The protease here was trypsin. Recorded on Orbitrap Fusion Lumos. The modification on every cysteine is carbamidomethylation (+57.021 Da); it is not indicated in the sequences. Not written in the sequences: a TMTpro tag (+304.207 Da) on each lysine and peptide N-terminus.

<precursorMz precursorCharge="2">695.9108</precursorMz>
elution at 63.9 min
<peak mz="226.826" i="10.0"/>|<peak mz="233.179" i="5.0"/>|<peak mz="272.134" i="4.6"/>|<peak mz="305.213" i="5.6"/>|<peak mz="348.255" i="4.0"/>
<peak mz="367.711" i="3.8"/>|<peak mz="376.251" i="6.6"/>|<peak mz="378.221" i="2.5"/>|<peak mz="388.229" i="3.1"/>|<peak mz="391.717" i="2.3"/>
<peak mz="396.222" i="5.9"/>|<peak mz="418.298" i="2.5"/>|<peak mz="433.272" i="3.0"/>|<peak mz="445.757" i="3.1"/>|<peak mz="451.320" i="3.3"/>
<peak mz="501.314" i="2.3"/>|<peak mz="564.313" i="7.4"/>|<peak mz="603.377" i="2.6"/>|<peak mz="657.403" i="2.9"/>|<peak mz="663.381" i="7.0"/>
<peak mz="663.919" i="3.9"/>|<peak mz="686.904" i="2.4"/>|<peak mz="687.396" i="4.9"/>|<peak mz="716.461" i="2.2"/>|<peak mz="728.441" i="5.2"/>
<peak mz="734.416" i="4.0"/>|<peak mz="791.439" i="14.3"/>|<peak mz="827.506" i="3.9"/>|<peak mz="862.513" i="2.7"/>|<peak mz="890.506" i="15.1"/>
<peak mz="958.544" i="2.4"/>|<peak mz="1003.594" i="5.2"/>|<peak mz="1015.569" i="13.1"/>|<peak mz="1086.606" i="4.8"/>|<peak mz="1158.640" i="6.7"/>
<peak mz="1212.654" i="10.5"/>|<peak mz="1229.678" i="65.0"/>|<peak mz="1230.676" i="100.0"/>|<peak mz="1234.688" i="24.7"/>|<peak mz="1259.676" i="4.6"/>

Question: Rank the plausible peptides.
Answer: AGMVAGVIVNR
Probability: 99%

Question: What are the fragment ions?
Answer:
ion	m/z
y(2)-NH3	272.134
tag ion	305.213
a(1)	348.255
b(1)	376.251
y(3)	388.229
b(2)	433.272
y(4)	501.314
b(3)	564.313
y(6)	657.403
b(4)	663.381
precursor-H2O++	686.904
precursor-NH3++	687.396
y(7)	728.441
b(5)	734.416
b(6)	791.439
y(8)	827.506
a(7)	862.513
b(7)	890.506
y(9)	958.544
b(8)	1003.594
y(10)	1015.569

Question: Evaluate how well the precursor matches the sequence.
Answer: Error in ppm: -1.2 (calculated m/z 695.9116).

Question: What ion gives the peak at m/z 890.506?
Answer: m/z 890.506 is b(7): the first 7 residues (AGMVAGV), charge 1+.

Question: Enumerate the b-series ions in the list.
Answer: b1, b2, b3, b4, b5, b6, b7 and b8.

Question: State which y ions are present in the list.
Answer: y3, y4, y6, y7, y8, y9 and y10.